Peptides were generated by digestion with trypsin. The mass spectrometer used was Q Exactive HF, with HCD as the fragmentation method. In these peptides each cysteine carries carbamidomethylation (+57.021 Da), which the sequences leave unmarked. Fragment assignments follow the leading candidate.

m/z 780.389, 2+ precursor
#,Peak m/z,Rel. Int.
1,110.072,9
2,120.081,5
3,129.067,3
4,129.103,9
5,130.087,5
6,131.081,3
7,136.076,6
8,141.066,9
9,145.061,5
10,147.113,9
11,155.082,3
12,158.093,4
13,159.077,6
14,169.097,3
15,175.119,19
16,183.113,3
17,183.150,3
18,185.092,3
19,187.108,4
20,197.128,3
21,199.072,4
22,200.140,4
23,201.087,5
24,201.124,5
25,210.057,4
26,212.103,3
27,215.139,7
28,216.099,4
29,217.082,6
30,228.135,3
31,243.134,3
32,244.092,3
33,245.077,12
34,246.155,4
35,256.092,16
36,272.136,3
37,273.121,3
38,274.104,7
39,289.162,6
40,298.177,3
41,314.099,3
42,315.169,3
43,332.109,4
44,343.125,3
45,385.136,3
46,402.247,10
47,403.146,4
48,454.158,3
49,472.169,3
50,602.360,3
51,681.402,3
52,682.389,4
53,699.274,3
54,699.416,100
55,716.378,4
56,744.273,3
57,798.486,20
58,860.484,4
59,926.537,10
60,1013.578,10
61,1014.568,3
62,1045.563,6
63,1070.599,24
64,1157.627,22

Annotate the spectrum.
175.119  y1
289.162  y2
402.247  y3
602.360  y5
699.416  y6
798.486  y7
926.537  y8
1013.578  y9
1070.599  y10
1157.627  y11
159.077  b2
274.104  b3
403.146  b4
158.093  y1-NH3
272.136  y2-NH3
681.402  y6-H2O
682.389  y6-NH3
141.066  b2-H2O
256.092  b3-H2O
385.136  b4-H2O
472.169  b5-H2O
744.273  b8-H2O
131.081  a2
145.061  internal SG
183.113  internal SI-H2O
185.092  internal PS
197.128  internal VP
199.072  internal TD-H2O
200.140  internal QV-CO
201.124  internal SI
216.099  internal SQ
217.082  internal TD
228.135  internal QV
245.077  internal DE
273.121  internal GSQ
298.177  internal PSI
314.099  internal DES-H2O
315.169  internal SQV
332.109  internal DES

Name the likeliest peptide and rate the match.
GTDESGSQVPSILNR
Confidence: confident

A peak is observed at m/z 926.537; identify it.
The signal at m/z 926.537 corresponds to y8, namely the last 8 residues (QVPSILNR), charge 1+.

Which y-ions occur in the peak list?
y1, y2, y3, y5, y6, y7, y8, y9, y10 and y11.

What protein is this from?
V-type proton ATPase 116 kDa subunit a 1 (unc-32, P30628, Caenorhabditis elegans), residues 376 to 390.

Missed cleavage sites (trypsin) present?
Zero missed sites.